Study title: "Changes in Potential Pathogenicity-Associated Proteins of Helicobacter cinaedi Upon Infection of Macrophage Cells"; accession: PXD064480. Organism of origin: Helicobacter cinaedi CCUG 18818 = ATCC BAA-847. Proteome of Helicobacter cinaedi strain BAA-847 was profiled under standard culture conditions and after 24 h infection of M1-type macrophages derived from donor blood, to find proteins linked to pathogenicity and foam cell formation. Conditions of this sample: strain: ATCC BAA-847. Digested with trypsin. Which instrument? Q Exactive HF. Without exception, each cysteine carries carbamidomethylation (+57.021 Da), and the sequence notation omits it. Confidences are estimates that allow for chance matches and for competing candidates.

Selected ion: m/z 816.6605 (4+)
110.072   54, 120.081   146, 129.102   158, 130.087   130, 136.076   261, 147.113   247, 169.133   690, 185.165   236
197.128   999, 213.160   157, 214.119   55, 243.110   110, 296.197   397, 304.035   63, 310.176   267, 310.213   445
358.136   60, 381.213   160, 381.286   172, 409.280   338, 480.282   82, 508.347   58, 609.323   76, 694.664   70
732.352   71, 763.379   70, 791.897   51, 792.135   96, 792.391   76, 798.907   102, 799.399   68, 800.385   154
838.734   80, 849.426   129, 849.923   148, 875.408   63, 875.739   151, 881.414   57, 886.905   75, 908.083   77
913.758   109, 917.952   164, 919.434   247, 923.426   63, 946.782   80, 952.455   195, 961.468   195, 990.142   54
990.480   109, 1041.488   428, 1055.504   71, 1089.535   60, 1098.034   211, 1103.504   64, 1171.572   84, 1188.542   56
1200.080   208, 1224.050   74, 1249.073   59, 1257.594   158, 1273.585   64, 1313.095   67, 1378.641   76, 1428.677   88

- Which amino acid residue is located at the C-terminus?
  Lysine (K).

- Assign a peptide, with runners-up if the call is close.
  VPVIVNQDGFICSHTAQSVRPFSDEVAYK, confident, 99%

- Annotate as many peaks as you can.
  110.072 (Imm-H) | 120.081 (Imm-F) | 129.102 (y1-H2O) | 130.087 (y1-NH3) | 136.076 (Imm-Y) | 147.113 (y1) | 169.133 (a2) | 185.165 (VI-CO internal) | 197.128 (b2) | 213.160 (VI internal) | 214.119 (VN internal) | 243.110 (NQ internal) | 296.197 (b3) | 310.176 (y2) | 310.213 (PVI internal) | 358.136 (NQD internal) | 381.213 (y3) | 381.286 (a4) | 409.280 (b4) | 480.282 (y4) | 508.347 (b5) | 609.323 (y5) | 694.664 (y18 3+) | 732.352 (y19 3+) | 763.379 (y13 2+) | 791.897 (y28 4+) | 798.907 (y14 2+) | 800.385 (y21 3+) | 838.734 (y22 3+) | 849.426 (y15 2+) | 849.923 (y15 2+ isotope) | 881.414 (y23 3+) | 917.952 (y16 2+) | 919.434 (y24 3+) | 952.455 (y25 3+) | 961.468 (y17 2+) | 990.142 (y26 3+) | 990.480 (y26 3+ isotope) | 1041.488 (y18 2+) | 1055.504 (y9) | 1089.535 (y19-NH3 2+) | 1098.034 (y19 2+) | 1171.572 (y20 2+) | 1200.080 (y21 2+) | 1249.073 (y22-NH3 2+) | 1257.594 (y22 2+) | 1313.095 (y23-NH3 2+) | 1378.641 (y24 2+)